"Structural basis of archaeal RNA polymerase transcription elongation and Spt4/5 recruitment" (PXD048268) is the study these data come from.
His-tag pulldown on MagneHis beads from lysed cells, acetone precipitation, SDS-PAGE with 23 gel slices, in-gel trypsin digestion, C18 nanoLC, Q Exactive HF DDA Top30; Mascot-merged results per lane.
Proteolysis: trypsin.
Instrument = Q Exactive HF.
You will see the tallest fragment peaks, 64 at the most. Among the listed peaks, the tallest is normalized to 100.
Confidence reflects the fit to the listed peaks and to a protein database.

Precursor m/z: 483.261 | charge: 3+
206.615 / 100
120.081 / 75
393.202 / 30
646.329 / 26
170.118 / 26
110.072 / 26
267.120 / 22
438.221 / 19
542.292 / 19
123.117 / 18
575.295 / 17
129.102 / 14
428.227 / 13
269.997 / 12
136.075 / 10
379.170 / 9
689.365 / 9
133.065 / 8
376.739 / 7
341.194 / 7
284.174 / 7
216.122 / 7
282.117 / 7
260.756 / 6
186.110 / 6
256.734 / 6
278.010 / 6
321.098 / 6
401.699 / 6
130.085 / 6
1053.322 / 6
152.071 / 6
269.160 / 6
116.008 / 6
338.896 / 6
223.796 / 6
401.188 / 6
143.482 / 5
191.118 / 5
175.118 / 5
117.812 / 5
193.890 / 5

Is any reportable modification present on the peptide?
No reportable modification.

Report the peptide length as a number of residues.
13 residues in total.

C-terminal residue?
Lysine, symbol K.

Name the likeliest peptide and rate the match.
KLNADFLAFSGHK
Probability correct: 0.99

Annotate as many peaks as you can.
Imm-H 110.072
Imm-F 120.081
y1-18 129.102
y1-17 130.085
y2 284.174
y3 341.194
y4 428.227
b5 542.292
y5 575.295
y6 646.329
b6 689.365